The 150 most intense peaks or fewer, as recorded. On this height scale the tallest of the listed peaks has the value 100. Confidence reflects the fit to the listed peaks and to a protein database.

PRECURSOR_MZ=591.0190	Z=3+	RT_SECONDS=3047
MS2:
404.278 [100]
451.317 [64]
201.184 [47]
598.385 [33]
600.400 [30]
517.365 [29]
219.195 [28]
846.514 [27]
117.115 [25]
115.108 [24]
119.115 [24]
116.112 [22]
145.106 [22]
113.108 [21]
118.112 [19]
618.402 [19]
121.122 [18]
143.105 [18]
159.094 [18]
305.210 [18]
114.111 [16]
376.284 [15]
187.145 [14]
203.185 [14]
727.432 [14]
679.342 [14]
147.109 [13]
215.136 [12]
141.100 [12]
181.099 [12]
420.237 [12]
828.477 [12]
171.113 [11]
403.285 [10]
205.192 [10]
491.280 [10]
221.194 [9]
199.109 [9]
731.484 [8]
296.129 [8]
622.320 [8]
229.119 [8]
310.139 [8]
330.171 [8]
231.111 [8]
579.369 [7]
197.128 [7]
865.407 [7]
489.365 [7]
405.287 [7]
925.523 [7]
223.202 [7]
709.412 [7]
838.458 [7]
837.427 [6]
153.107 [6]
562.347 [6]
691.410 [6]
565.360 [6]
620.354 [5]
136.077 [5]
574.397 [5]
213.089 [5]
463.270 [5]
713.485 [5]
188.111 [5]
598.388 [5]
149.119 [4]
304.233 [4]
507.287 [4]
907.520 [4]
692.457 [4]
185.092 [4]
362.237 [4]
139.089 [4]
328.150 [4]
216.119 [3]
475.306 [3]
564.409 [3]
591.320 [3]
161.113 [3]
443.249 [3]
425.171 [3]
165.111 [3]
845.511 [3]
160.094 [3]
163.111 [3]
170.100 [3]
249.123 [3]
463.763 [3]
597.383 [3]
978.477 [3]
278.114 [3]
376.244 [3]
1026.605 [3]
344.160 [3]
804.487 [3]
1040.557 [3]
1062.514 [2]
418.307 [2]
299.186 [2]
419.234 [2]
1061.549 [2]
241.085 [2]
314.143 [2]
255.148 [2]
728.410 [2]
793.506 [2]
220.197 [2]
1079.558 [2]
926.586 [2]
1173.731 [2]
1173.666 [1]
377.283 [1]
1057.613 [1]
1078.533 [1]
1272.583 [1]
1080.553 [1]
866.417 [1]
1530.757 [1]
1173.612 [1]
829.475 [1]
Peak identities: 451.32 y1, 598.39 y2, 727.43 y3, 828.48 y4, 925.52 y5, 463.27 y5^2, 1040.56 y6, 404.28 b1, 517.37 b2, 618.40 b3, 731.48 b4, 846.51 b5, 1173.67 b8, 709.41 y3-H2O, 907.52 y5-H2O, 600.40 b3-H2O, 713.49 b4-H2O, 1026.61 b7-H2O, 376.28 a1, 489.37 a2, 171.11 int. PT-CO, 185.09 int. DP-CO, 187.15 int. LT-CO, 197.13 int. LT-H2O, 199.11 int. PT, 213.09 int. DP, 215.14 int. LT, 229.12 int. ID, 310.14 int. PTE-H2O, 328.15 int. PTE, 443.25 int. LTID, 305.21 whole tag, 113.11 reporter, 114.11 reporter, 115.11 reporter, 116.11 reporter, 117.12 reporter, 118.11 reporter, 119.12 reporter, 121.12 reporter, 829.48 y4 13C
Ranking:
- (+304.21)-VLTIDPTEFK(+304.21), almost certain, 99%
Chemical formula: C68[13C]14H135N17[15N]2O23
Calculated mass: 1770.0389 Da
Matched intensity: 58%
Bond coverage: 9 of 9
From protein: Coatomer subunit alpha (COPA, P53621)
Neutral mass: 1770.035 Da

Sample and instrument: Source organism: Homo sapiens. Sample details: strain: Calu-3; material: cells. Digestion enzyme: trypsin. The mass spectrometer was TripleTOF 5600.